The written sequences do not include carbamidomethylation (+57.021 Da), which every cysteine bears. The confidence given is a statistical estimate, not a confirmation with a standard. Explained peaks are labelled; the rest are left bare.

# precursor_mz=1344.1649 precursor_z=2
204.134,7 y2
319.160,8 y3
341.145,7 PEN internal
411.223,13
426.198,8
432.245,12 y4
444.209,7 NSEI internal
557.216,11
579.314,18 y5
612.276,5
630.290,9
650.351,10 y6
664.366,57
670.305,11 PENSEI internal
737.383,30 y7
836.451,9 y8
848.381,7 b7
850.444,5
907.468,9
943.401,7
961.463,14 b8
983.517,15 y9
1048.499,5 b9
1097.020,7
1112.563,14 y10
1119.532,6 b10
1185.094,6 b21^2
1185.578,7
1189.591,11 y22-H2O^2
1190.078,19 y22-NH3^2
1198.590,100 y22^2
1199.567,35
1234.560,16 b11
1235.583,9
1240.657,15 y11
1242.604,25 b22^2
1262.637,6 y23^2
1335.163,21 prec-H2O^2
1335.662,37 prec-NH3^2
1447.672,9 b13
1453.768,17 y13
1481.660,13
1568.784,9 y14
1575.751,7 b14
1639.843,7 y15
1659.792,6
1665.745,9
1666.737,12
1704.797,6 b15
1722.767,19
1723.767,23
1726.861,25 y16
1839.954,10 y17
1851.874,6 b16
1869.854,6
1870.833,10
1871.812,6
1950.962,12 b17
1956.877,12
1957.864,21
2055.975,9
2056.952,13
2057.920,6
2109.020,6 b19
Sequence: YKPENSEISADNVKEFVSAFLDGK (0.99)
Mods: none; Formula: C120H183N29O41; Monoisotopic mass: 2686.3126 Da; Matched intensity: 61%; Backbone bonds with an ion: 17 of 23; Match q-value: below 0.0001; Protein: Protein disulfide-isomerase (100121753, A0A7M7G6G1); Protein positions: 326-349; Organism: Nasonia vitripennis; Order not fixed by the main ion series: P3-E7, N12-V13, G23-K24

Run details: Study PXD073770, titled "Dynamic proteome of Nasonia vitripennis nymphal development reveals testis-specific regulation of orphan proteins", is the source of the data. The sample derives from Nasonia vitripennis. The sample was digested using trypsin. Acquired on Q Exactive HF.